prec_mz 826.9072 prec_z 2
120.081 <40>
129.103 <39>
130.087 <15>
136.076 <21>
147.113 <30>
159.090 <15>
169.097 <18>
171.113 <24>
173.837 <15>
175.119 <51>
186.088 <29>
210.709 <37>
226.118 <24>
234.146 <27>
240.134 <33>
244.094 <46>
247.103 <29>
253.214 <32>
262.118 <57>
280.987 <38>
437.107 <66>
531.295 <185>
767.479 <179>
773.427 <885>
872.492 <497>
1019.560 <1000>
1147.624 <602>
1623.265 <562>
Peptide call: FNEDGAFVGSLQAAAR (prob. 0.90)
Modifications: none
Chemical formula: C72H109N21O24
Calculated mass: 1651.7954 Da
Mass error: +2.7 ppm
Bonds covered: 6 of 15
Protein: Protein ENHANCED DISEASE RESISTANCE 2 C-terminal domain-containing protein (CHLRE_17g745697v5, A0A2K3CS36)
Residues: 530-545
Organism: Chlamydomonas reinhardtii
Measured neutral mass: 1651.800 Da
Residues the ladder does not order: F1-N2, E3-D4, G5-A6, G9-A15
Assigned peaks: y1 = 175.119; y8 = 773.427; y9 = 872.492; y10 = 1019.560; y12 = 1147.624; b2 = 262.118; internal-NE = 244.094; imm F = 120.081

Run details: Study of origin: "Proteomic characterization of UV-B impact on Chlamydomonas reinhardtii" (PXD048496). This sample is of Chlamydomonas reinhardtii origin. The study examines how UV-B exposure changes the proteome of the green alga Chlamydomonas reinhardtii, with attention to photoprotection and light-harvesting complex proteins. Cells were exposed to UV-B or kept under a UV-B-blocking filter, both under dim white light, for 16 h, in three biological replicates each. Experimental condition: material: cells, membrane-enriched pellet; treatment: UV-B; time: 16 h; medium: High Salt Medium. The protease here was trypsin. Tandem mass spectra were obtained on Q Exactive HF.